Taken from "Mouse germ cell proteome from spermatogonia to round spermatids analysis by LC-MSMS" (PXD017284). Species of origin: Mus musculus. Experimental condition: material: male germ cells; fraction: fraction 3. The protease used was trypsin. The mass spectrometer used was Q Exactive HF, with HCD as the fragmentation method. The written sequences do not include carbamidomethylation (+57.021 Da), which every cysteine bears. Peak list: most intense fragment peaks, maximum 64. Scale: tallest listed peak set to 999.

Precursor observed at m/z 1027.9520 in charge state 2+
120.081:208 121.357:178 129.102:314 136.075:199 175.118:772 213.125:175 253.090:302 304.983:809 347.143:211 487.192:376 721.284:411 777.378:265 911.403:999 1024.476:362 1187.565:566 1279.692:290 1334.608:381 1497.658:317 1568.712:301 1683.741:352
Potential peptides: {"FSHDAYFYLGYQEQMR": 0.99}
Chemical formula: C95H127N23O27S | Error: -4.8 ppm | Share of listed intensity explained: 71% | Bonds covered: 8 of 15 | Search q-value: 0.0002 | Species: Mus musculus | Order not shown by the fragments: F1-H3, G10-M15
Interpreted peaks:
120.081 208 immonium F
121.357 178 ?
129.102 314 ?
136.075 199 immonium Y
175.118 772 y1
213.125 175 ?
253.090 302 int HD
304.983 809 ?
347.143 211 ?
487.192 376 b4
721.284 411 b6
777.378 265 ?
911.403 999 y7
1024.476 362 y8
1187.565 566 y9
1279.692 290 ?
1334.608 381 y10
1497.658 317 y11
1568.712 301 y12
1683.741 352 y13